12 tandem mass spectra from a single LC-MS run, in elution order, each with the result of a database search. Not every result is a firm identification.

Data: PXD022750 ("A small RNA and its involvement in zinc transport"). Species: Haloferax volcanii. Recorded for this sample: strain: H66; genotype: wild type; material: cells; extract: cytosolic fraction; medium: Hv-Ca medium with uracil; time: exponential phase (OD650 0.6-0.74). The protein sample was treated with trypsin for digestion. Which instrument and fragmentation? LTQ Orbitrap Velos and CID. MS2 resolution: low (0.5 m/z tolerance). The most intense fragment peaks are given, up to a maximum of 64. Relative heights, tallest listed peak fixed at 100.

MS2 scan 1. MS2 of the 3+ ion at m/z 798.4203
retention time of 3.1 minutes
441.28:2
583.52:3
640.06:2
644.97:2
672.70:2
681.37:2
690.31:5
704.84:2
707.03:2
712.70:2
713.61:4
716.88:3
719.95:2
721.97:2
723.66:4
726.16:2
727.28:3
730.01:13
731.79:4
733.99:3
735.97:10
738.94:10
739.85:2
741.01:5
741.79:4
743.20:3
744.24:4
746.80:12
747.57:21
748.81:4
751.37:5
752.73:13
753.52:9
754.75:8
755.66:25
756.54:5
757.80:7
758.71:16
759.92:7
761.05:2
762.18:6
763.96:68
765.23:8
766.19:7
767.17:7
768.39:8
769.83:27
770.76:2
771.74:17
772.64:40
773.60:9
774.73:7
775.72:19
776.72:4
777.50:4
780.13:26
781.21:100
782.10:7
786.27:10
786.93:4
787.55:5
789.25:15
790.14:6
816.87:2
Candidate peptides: no confident match

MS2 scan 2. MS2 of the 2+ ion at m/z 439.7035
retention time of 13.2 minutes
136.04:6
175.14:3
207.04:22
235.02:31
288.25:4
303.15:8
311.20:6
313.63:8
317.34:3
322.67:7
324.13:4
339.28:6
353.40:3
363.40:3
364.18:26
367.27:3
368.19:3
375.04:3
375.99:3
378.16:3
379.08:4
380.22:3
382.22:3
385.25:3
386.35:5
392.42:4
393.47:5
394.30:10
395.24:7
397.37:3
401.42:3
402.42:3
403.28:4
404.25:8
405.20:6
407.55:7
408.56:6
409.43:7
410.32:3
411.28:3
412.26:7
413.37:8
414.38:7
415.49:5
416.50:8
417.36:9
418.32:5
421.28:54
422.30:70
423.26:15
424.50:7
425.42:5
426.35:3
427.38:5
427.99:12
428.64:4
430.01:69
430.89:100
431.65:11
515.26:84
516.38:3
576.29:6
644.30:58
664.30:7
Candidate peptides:
  AYEPDQR: fairly confident, 90%
PTMs: none
Calculated monoisotopic mass: 877.3930 Da
Error: -0.6 ppm
Cleavages seen: 5 of 6
Order not shown by the fragments: P4-D5
Matched peaks: 175.14 = y1 | 303.15 = y2 | 515.26 = y4 | 644.30 = y5 | 404.25 = y6++ | 235.02 = b2 | 364.18 = b3 | 576.29 = b5 | 313.63 = y5-H2O++ | 207.04 = a2 | 430.89 = precursor-H2O++ | 136.04 = imm Y | 516.38 = y4 iso1

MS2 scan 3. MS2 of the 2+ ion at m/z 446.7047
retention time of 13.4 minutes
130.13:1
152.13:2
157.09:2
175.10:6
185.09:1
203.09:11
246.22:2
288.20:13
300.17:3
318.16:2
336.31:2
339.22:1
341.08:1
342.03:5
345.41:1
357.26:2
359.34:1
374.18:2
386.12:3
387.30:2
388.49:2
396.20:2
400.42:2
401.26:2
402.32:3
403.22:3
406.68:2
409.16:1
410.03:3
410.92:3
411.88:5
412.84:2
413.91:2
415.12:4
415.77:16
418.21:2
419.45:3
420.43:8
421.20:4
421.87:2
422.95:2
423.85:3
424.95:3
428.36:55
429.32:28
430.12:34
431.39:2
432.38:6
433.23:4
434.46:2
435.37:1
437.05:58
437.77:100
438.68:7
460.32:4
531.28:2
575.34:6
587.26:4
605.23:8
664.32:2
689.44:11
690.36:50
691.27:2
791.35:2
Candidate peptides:
  TTDDGDLR: confident, 98%
PTMs: none
Calculated monoisotopic mass: 891.3934 Da
Error: +1.6 ppm
Cleavages seen: 6 of 7
Order not shown by the fragments: L7-R8
Matched peaks: 288.20 = y2 | 403.22 = y3 | 460.32 = y4 | 575.34 = y5 | 690.36 = y6 | 791.35 = y7 | 396.20 = y7++ | 203.09 = b2 | 433.23 = b4 | 605.23 = b6 | 157.09 = y1-H2O | 300.17 = b3-H2O | 415.12 = b4-H2O | 587.26 = b6-H2O | 437.77 = precursor-H2O++ | 691.27 = y6 iso1

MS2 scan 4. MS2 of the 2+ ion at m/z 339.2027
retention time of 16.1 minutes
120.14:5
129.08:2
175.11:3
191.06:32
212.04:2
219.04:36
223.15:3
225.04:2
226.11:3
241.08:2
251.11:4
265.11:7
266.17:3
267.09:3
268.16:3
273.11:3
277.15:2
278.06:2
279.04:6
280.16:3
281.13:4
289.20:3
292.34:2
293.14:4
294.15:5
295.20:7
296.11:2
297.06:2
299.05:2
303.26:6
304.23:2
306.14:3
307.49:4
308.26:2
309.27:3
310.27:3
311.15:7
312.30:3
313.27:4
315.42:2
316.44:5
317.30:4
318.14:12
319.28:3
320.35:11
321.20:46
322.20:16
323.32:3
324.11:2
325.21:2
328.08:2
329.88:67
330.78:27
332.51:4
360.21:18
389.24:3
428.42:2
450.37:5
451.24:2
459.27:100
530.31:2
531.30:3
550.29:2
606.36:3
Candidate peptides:
  AFVAAAK: leaning, 65%
Matched peaks: 289.20 = y3 | 360.21 = y4 | 459.27 = y5 | 606.36 = y6 | 219.04 = b2 | 318.14 = b3 | 389.24 = b4 | 531.30 = b6 | 191.06 = a2 | 329.88 = precursor-H2O++ | 120.14 = imm F

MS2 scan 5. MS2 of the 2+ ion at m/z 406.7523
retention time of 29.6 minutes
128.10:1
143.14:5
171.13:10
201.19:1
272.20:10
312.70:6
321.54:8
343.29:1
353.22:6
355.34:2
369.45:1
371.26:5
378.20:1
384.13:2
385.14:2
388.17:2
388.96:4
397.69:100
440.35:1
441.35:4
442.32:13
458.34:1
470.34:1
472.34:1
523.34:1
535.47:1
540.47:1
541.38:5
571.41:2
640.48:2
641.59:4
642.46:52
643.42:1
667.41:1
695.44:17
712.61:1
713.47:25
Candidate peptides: no confident match

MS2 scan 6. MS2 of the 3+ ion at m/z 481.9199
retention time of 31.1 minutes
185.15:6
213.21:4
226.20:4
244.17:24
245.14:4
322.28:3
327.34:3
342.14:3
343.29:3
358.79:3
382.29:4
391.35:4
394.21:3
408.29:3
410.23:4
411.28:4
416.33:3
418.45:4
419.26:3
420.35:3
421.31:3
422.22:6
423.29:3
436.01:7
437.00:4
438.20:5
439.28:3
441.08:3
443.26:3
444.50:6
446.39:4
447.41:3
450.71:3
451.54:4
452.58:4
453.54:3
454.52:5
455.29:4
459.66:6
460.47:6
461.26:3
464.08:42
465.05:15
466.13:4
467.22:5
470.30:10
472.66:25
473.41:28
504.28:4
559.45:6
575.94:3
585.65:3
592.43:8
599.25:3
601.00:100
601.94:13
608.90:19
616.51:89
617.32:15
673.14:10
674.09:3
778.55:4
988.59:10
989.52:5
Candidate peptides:
  VINFQEKPEDPK: leaning, 80%
Matched peaks: 244.17 = y2 | 559.45 = y9++ | 616.51 = y10++ | 673.14 = y11++ | 213.21 = b2 | 327.34 = b3 | 601.00 = b10++ | 185.15 = a2

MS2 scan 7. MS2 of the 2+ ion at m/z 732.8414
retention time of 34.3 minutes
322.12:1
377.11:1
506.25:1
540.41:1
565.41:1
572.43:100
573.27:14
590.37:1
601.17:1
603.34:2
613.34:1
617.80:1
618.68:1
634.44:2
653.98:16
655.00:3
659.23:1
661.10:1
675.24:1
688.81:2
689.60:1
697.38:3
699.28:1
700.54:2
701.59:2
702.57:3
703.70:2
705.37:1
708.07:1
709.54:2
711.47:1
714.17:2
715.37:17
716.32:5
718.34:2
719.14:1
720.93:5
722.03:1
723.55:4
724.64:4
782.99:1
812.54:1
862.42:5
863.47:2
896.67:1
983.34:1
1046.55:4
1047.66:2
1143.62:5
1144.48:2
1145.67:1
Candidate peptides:
  SAYPPSPSLDM[Oxidation]AGR: fairly confident, 90%
PTMs: oxidation on M11
Calculated monoisotopic mass: 1463.6715 Da
Error: -2.2 ppm
Cleavages seen: 5 of 13
Order not shown by the fragments: S1-A2, P5-S6, S8-R14
Matched peaks: 862.42 = y8 | 1046.55 = y10 | 1143.62 = y11 | 572.43 = y11++ | 653.98 = y12++ | 603.34 = b6 | 700.54 = b7 | 863.47 = y8 iso1 | 1047.66 = y10 iso1

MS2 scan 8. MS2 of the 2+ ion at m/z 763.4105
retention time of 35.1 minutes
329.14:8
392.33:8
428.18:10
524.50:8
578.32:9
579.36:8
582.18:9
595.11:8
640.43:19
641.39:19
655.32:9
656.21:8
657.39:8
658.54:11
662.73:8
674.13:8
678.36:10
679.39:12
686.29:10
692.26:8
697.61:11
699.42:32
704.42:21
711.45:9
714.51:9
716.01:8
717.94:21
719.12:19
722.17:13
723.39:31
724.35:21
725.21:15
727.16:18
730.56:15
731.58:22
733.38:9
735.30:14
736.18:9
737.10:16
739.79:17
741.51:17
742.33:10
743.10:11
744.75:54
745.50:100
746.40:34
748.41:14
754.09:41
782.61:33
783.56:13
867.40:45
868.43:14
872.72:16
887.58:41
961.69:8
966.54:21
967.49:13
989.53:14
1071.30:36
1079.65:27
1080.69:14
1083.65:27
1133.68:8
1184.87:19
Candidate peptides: unidentified

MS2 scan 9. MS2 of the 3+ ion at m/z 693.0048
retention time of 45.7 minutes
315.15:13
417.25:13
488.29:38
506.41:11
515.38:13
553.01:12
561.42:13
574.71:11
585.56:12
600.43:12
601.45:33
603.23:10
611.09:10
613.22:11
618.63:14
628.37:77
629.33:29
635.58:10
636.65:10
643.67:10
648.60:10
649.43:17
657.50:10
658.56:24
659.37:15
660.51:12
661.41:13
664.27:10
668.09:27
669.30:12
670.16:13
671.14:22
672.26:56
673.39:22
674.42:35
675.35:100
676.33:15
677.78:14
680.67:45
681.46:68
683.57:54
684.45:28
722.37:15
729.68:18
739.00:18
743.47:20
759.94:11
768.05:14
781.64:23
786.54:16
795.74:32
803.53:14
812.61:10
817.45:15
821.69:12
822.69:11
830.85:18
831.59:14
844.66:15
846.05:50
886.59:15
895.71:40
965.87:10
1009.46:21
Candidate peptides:
  KDTAVGDSTDDQTAALAELR: confident, 98%
PTMs: none
Calculated monoisotopic mass: 2075.9971 Da
Error: -2.2 ppm
Cleavages seen: 9 of 19
Order not shown by the fragments: K1-A4, G6-Q12, L19-R20
Matched peaks: 417.25 = y3 | 488.29 = y4 | 601.45 = y5 | 672.26 = y6 | 743.47 = y7 | 844.66 = y8 | 831.59 = y16++ | 515.38 = b5 | 668.09 = b13++ | 739.00 = b15++ | 795.74 = b16++ | 830.85 = b17++ | 895.71 = b18++ | 673.39 = y6 iso1

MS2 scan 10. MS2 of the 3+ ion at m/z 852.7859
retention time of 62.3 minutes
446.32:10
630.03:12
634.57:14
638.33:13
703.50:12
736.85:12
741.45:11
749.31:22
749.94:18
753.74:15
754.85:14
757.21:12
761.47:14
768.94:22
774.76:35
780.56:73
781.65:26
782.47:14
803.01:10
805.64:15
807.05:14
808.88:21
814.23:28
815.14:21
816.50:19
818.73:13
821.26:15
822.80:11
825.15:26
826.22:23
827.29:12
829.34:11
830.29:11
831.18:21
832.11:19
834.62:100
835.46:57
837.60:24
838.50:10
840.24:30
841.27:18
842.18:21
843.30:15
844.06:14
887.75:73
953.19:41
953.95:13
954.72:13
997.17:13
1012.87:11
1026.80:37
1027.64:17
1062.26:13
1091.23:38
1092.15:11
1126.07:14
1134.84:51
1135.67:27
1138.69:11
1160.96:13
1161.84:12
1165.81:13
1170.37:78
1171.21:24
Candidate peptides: unknown

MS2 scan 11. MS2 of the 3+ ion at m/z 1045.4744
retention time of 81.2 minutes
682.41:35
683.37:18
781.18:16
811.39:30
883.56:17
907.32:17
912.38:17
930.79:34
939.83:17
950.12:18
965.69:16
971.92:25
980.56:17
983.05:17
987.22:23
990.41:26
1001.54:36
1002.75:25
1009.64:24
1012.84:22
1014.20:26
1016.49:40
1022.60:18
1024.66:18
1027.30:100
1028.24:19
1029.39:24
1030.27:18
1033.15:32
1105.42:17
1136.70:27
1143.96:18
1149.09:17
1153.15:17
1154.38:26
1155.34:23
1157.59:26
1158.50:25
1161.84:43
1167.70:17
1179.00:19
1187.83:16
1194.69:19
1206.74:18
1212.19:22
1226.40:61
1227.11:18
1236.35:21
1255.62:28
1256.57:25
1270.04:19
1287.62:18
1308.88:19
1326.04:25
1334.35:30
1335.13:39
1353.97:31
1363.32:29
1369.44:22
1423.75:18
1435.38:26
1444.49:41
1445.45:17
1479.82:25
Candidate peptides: no reliable match

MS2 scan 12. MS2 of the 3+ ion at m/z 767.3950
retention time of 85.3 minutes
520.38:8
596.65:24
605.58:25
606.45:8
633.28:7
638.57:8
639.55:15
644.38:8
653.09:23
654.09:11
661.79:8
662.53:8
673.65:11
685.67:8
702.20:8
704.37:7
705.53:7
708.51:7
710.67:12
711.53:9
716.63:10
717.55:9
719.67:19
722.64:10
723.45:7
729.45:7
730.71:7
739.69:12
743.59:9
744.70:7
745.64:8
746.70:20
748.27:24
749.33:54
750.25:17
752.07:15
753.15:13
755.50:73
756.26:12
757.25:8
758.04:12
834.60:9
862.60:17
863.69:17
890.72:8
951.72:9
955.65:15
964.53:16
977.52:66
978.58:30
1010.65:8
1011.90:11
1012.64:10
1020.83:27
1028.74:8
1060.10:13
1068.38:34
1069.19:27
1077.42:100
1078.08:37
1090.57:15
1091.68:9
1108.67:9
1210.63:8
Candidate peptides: no peptide assigned